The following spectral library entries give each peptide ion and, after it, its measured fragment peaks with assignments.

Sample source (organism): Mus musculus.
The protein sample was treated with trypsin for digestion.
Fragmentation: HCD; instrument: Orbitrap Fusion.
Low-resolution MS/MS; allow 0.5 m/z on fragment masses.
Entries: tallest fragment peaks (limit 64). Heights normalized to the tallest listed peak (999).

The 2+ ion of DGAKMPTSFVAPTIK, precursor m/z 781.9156
129.11 736 y1-H2O
130.12 133
143.15 159
147.11 135 y1
171.11 142
199.11 96
200.14 98
215.18 87
242.11 114 y2-H2O
244.12 252 b3
260.16 83 y2
284.43 102
313.20 72
325.15 88
331.30 181
345.19 110
356.15 74
372.18 146 b4
401.60 159
427.22 93
458.31 345 y4
459.25 91 y4+i
485.23 188 b5-H2O
486.21 100
503.28 458 b5
504.24 118 b5+i
529.35 136 y5
539.38 103
561.40 118
568.37 241
639.36 155
650.34 74
660.54 165 y12(2+)
663.27 72
668.32 117
689.30 110
724.62 138 y14(2+)
773.31 180
775.63 116 y7
776.38 103
869.46 120
870.40 86
874.63 96
880.44 107
892.65 483
896.61 98
928.23 93
945.52 126 y9-H2O
946.61 108
977.78 483
978.59 98
993.59 126
1018.76 94
1024.50 98
1042.82 114
1060.64 999 y10
1061.59 458 y10+i
1077.47 297
1121.56 135
1191.61 273 y11
1192.61 195 y11+i
1224.50 126
1291.66 118
1292.79 70
Chance of being right: 0.99

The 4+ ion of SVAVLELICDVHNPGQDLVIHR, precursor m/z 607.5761
129.14 158
143.19 266
159.10 999 a2
171.11 227
185.18 167
187.14 442 b2
213.16 140 y3(2+)
215.18 268
227.18 76
243.14 351
258.14 363 b3
284.18 84
312.23 98 y2
329.22 67 a4
342.23 61
351.21 52
356.27 139
357.24 103
413.26 94
425.32 144 y3
426.21 59
455.23 59
473.43 56
498.50 59
524.31 137 y4
526.37 83
531.45 75
569.27 124
590.39 78
591.38 107
637.38 127 y5
643.59 175 y11(2+)
682.40 113
693.18 167 y12(2+)
719.32 72
739.61 135
742.80 81
750.66 107 y13(2+)
752.43 114 y6
794.73 75
802.10 465 y14(2+)
803.13 204
849.70 57
858.66 453 y15(2+)
859.55 193
899.37 66
906.55 87
915.22 463 y16(2+)
916.14 225
970.63 110 y17-H2O(2+)
979.73 322 y17(2+)
980.54 162
1007.43 57
1034.58 327 y9
1035.67 282
1036.70 286
1037.60 105
1079.49 54
1148.65 117 y10
1149.62 76 y10+i
1150.66 30
1192.63 21
1285.68 36 y11
1286.70 34 y11+i
Chance of being right: 0.99

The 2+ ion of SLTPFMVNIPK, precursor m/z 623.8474
129.17 172 y1-H2O
136.08 131
147.12 122 y1
173.12 746 a2
175.13 128
199.18 405
201.07 676 b2
217.16 265
227.17 167 y2-NH3
244.17 444 y2
245.13 221
256.09 100
302.13 219 b3
326.14 86
333.23 77
345.18 64
357.19 69 y3
376.17 111
448.12 56
459.33 61
471.28 90 y4
473.46 999 y8(2+)
475.25 102
487.95 308
514.93 252 y9-H2O(2+)
524.00 338 y9(2+)
570.31 159 y5
571.41 101
572.38 87
589.32 216
615.30 105
674.40 75
683.43 70 y6-H2O
685.39 84
692.58 224
701.43 340 y6
702.39 370
703.42 163
708.35 98
750.08 235
751.00 93
814.07 183
822.54 175
835.52 252
848.52 262 y7
878.67 513
879.51 261
921.55 94
945.54 651 y8
946.51 466 y8+i
947.45 49
958.47 87
959.42 47
1017.60 55
1019.51 72
1020.57 45
1033.52 47
1046.55 154 y9
1047.57 126 y9+i
1101.41 55
1102.51 39
1132.60 30
1133.62 37
1196.48 52
Chance of being right: 0.99

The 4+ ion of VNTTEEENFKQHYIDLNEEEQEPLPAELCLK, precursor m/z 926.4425
129.20 80 y1-H2O
147.09 51 y1
173.15 47
175.14 47
183.17 164
185.19 46
211.21 89
214.20 139 b2
240.16 101
241.14 99
258.17 120
259.14 77
315.12 61 b3
359.24 46
369.23 53
387.28 175 y7(2+)
388.01 92
476.42 51 y4
492.43 135 y9(2+)
514.29 56
598.46 51
603.42 51
605.48 47 y5
612.19 67
627.43 46
686.30 63
687.05 75
729.64 73
730.52 56
772.85 65
773.54 591 y7
774.52 237 y7+i
775.50 80
858.69 92
886.55 101 y8
892.57 120
893.44 89
894.66 120
895.62 97
907.68 151 b22(3+)
983.56 999 y9
984.60 516 y9+i
985.62 210
1024.60 79
1029.64 75 b17-H2O(2+)
1038.75 168 b17(2+)
1039.65 82
1094.74 154
1095.67 77
1102.95 153 b18(2+)
1103.75 208
1112.62 171 y10
1153.78 129
1167.77 305 b19(2+)
1168.73 170
1223.79 139
1232.26 290 b20(2+)
1233.20 137
1240.70 69 y11
1289.40 62
1296.31 96 b21(2+)
1352.76 49 y12-NH3
1360.83 146 b22(2+)
1361.75 74
Chance of being right: 0.99

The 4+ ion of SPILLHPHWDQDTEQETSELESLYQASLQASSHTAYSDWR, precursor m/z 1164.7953
175.13 91 y1
185.03 60 b2
258.09 61
298.14 135 b3
361.23 999 y2
362.17 229 y2+i
383.20 61 a4
411.26 237 b4
412.28 56 b4+i
476.24 62 y3
524.34 162 b5
525.35 69 b5+i
563.22 129 y4
599.02 66 b10(2+)
633.39 93 a6
643.43 67 b6-H2O
644.52 58
661.44 238 b6
662.56 202
663.42 84
720.61 262 b12(2+)
726.37 103 y5
762.12 217
771.21 166 b13(2+)
771.90 75
797.39 138 y6
835.65 440 b14(2+)
836.51 237
840.72 205 y15(2+)
895.61 196 b8
896.55 185
899.76 695 b15(2+)
900.67 242
904.74 273 y16(2+) or y24-H2O(3+)
964.26 909 b16(2+)
965.14 452
986.20 822 y17(2+)
987.15 360
1005.73 304
1014.75 489 b17(2+)
1015.70 232
1042.79 342 y18(2+)
1086.30 848 y19(2+)
1087.17 397
1122.83 665 b19(2+) or y9
1150.85 831 y20(2+)
1151.67 635
1160.86 868
1207.42 513 y21(2+)
1208.27 400
1209.51 201
1243.90 411 b21(2+)
1244.73 272
1271.90 300 y22(2+)
1315.39 548 y23(2+)
1316.22 411
1332.98 282 y34(3+)
1334.88 207 b23-H2O(2+)
1365.91 538 y24(2+)
1366.79 387
1408.66 56 y12
1421.94 57
1430.36 140 y25(2+)
1431.25 105
Chance of being right: 0.99

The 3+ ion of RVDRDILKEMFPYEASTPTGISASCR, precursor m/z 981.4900
129.12 116 a1
136.15 53 imm. Y
157.06 42 y1-H2O
159.09 60
175.16 76 y1
199.19 47
200.17 40
201.11 41
226.22 47
242.17 34
244.17 37
256.15 54 b2
321.73 49 b5(2+)
371.19 88 b3
482.31 34
490.43 33
499.01 59 b8(2+)
500.30 35
527.41 36 b4
563.56 82 b9(2+)
611.92 56
629.07 94 b10(2+)
642.33 47 b5
687.69 51
688.45 47
693.47 62 y7
702.45 185 b11(2+)
703.17 209
750.74 50
775.62 50
788.67 57
789.61 55
820.70 155
862.68 94
891.52 137 y9
892.57 67 y9+i
897.00 104 b14(2+)
897.64 113
932.71 137 b15(2+)
960.77 138
972.58 135
976.00 999 b16(2+)
1017.53 101 b17-H2O(2+)
1018.19 68
1026.70 83 b17(2+)
1041.66 139
1042.60 92
1079.56 103 y11
1106.51 80
1116.83 62
1133.31 62
1143.64 62
1150.72 143 y12
1151.66 100 y12+i
1208.57 56 y22(2+)
1212.60 50
1232.91 56
1279.68 55 y13
1286.82 160 y23(2+)
1287.64 49
1302.81 39
1306.39 51
1307.62 54
1350.68 45
Chance of being right: 0.99